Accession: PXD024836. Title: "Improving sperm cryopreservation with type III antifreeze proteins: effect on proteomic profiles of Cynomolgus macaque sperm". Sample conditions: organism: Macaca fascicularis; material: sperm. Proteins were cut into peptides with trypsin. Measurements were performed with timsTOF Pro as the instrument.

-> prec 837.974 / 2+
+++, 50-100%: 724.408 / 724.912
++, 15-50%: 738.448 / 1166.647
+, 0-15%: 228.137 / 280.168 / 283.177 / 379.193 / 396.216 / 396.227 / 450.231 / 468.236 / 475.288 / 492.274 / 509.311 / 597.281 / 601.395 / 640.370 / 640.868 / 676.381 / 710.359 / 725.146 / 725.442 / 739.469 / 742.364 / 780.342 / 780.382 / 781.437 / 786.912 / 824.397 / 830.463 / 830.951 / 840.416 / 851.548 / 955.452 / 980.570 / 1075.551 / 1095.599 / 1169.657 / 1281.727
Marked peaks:
- 228.137: b2
- 379.193: b4-NH3
- 396.227: b4
- 492.274: b5-NH3
- 509.311: b5
- 601.395: y5
- 640.370: y11^2+
- 640.868: y11^2+ M+1
- 724.408: y13^2+
- 724.912: y13^2+ M+1
- 738.448: y6
- 781.437: y14^2+
- 851.548: y7
- 980.570: y8
- 1095.599: y9
- 1166.647: y10
Leading candidate: LNPALADELHSLLIR [0.99]
Calculated monoisotopic mass: 1673.9465 Da; Intensity explained: 66%; Bonds covered: 9 of 14; Neutral mass: 1673.933 Da; Residues the ladder does not order: P3-A4, S11-R15